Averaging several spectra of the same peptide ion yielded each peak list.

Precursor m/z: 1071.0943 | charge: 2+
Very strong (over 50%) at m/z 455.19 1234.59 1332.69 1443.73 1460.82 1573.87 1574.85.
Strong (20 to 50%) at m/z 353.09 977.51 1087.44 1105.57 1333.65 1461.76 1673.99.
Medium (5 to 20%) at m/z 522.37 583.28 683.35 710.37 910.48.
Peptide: LAGGVAVIQVGAQTETELKEK (strong)
PTMs: none; Molecular formula: C93H161N25O32; Calculated monoisotopic mass: 2140.1739 Da; Intensity explained: 68%; Backbone bonds with an ion: 5 of 20; Order not fixed by the main ion series: L1-V7, V10-A12, T14-K21
Fragment ions: [(977.51, "y8"), (1105.57, "y9"), (1332.69, "y12"), (1460.82, "y13"), (1573.87, "y14"), (1087.44, "y9-H2O"), (1443.73, "y13-NH3"), (1333.65, "y12 M+1"), (1461.76, "y13 M+1"), (1574.85, "y14 M+1")]

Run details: Species sampled: Zea mays. Fragmented using HCD. Fragments were measured at unit resolution, so match them within 0.5 m/z.